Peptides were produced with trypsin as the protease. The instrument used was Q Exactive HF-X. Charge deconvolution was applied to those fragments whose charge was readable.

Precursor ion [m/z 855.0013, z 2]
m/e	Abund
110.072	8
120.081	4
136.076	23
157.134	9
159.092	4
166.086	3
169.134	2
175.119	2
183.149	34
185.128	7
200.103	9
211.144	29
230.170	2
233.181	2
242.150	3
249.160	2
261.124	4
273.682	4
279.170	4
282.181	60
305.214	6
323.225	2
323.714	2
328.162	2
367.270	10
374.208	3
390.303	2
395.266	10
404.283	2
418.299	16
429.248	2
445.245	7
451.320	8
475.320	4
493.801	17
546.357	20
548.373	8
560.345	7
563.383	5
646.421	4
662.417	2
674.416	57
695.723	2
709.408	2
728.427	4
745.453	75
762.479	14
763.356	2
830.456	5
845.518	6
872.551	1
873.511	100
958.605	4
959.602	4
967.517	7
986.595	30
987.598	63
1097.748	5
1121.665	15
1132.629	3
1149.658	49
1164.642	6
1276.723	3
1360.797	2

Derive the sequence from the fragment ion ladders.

Neutral precursor mass: 1707.988 Da, from m/z 855.0013 at charge 2+.

y series, C-terminal residue first, counted from water plus a proton (19.018):
y1 166.086: +147.068 = F
y2 279.170: +113.084 = L/I
y 560.345: +281.175 = an unresolved gap
Remaining mass between the last y ion and MH+: 1148.65 = an unresolved gap

Series: b; read from: N-terminus; start: a proton (1.007):
b1 418.299: +417.292 = L/I with the terminal +304.21
b2 546.357: +128.058 = Q
b3 674.416: +128.059 = Q
b4 745.453: +71.037 = A
b5 873.511: +128.058 = Q
b6 986.595: +113.084 = L/I
b7 1149.658: +163.063 = Y

That gives [TMTpro]-LQQAQLY<gap 281.175>LF; these steps do not settle the rest. Read L as L or I.

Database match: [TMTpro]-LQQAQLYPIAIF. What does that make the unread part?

- PIA: calculated 281.174, observed 281.175
The whole peptide comes to 1707.988 Da, against 1707.988 measured.

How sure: 99%
Fragment assignments:
166.086 → y1
279.170 → y2
560.345 → y5
418.299 → b1
546.357 → b2
674.416 → b3
745.453 → b4
873.511 → b5
986.595 → b6
1149.658 → b7
728.427 → b4-NH3
1132.629 → b7-NH3
390.303 → a1
646.421 → a3
845.518 → a5
958.605 → a6
1121.665 → a7
157.134 → int IA-CO
183.149 → int PI-CO
185.128 → int IA
200.103 → int QA
211.144 → int PI
242.150 → int QL
261.124 → int YP
282.181 → int PIA
328.162 → int QQA
374.208 → int LYP
395.266 → int PIAI
445.245 → int YPIA
120.081 → imm(F)
136.076 → imm(Y)
305.214 → intact tag
959.602 → a6+i